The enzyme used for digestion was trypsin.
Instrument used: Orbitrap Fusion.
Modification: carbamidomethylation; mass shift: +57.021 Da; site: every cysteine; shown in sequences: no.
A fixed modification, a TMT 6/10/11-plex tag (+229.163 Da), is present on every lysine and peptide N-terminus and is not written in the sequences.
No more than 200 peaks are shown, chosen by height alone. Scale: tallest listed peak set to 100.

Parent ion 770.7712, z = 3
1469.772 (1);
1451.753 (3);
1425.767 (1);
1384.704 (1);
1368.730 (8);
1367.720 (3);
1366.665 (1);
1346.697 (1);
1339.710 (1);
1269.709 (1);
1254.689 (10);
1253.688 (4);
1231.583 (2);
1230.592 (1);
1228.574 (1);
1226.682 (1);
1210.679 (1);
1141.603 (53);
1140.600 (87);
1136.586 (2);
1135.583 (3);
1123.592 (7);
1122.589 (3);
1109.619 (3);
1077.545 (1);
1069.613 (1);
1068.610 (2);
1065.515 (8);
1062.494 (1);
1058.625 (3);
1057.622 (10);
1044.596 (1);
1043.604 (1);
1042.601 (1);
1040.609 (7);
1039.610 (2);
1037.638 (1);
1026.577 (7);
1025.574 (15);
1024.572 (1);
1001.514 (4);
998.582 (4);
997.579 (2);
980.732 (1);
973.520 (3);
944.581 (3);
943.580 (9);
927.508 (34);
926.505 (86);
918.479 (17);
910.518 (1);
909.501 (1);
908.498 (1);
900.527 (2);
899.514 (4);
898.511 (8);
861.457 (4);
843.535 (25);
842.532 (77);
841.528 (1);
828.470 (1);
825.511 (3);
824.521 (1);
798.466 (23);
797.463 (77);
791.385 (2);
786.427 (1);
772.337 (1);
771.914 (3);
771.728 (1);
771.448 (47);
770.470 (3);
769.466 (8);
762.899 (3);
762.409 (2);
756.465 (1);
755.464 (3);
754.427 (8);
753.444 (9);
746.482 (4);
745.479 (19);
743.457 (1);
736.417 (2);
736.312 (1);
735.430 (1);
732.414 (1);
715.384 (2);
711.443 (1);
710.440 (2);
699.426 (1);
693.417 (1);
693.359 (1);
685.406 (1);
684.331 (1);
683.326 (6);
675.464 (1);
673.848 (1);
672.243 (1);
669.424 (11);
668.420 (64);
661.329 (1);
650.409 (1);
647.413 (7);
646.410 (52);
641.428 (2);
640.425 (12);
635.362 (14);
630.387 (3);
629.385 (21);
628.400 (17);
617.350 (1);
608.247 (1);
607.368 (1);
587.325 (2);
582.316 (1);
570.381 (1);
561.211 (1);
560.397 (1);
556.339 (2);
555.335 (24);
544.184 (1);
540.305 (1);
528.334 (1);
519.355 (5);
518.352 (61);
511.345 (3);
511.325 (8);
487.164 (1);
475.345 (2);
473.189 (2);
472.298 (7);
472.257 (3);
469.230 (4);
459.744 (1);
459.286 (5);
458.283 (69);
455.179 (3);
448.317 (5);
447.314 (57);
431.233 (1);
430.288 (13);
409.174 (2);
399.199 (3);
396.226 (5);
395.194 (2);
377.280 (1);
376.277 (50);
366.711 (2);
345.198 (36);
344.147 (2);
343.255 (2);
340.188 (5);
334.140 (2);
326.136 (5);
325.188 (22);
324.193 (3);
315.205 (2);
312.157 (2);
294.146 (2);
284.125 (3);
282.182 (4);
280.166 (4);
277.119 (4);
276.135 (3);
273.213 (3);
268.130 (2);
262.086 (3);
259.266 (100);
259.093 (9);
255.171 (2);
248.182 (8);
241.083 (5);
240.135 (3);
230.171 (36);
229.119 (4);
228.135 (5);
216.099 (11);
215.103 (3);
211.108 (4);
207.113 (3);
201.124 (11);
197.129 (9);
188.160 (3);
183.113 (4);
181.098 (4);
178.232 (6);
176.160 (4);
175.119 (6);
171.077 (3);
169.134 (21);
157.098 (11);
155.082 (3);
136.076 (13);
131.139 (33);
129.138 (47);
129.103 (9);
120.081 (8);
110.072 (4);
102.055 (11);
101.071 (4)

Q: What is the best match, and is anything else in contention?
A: DLPLEEVDINTPVQAAK
Assignment confidence: 99%

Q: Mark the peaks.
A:
  1140.60 b8
  926.51 b6
  842.53 y6
  797.46 b5
  458.28 b2
  668.42 b4
  518.35 y3
  447.31 y2
  1141.60 b8 M+1
  646.41 y4
  376.28 y1
  129.14 reporter
  345.20 b1
  230.17 tag ion
  927.51 b6 M+1
  131.14 reporter
  843.54 y6 M+1
  555.34 b3
  798.47 b5 M+1
  325.19 PVQ internal
  629.39 y4-NH3
  169.13 PV-CO internal
  745.48 y5
  628.40 y4-H2O
  1025.57 b7
  430.29 a2
  640.43 a4
  102.06 immonium E
  669.42 b4 M+1
  201.12 EV-CO internal
  216.10 NT internal
  1057.62 y8
  197.13 PV internal
  943.58 y7
  259.09 EE internal
  898.51 a6
  769.47 a5
  1026.58 b7 M+1
  647.41 y4 M+1
  472.30 y7^2+
  683.33 PLEEVD internal
  228.14 IN internal
  448.32 y2 M+1
  519.36 y3 M+1
  396.23 PVQA internal
  459.29 b2 M+1
  340.19 PLE internal
  326.14 EVD-H2O internal
  241.08 EE-H2O internal
  899.51 a6 M+1
  101.07 immonium Q
  469.23 PLEE internal
  211.11 EV-H2O internal
  746.48 y5 M+1
  229.12 EV internal
  1253.69 b9
  1058.63 y8 M+1
  215.10 VD internal
  630.39 y4-NH3 M+1
  825.51 y6-NH3
  1367.72 b10
  1122.59 b8-H2O
  1451.75 b11-NH3
  944.58 y7 M+1
  770.47 a5 M+1
  556.34 b3 M+1
  641.43 a4 M+1
  1039.61 y8-H2O
  997.58 a7
  473.19 EEVD internal
  344.15 EVD internal
  908.50 b6-H2O
  377.28 y1 M+1
  684.33 PLEEVD internal M+1
  909.50 b6-H2O M+1
  650.41 b4-H2O

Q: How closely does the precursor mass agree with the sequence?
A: m/z (calc) = 770.7701; error = +1.4 ppm.

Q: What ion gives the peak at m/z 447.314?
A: At m/z 447.314: y2, corresponding to the last 2 residues (AK), charge 1+.

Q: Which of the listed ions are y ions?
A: y1, y2, y3, y4, y5, y6, y7 and y8.

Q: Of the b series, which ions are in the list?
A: b1, b2, b3, b4, b5, b6, b7, b8, b9 and b10.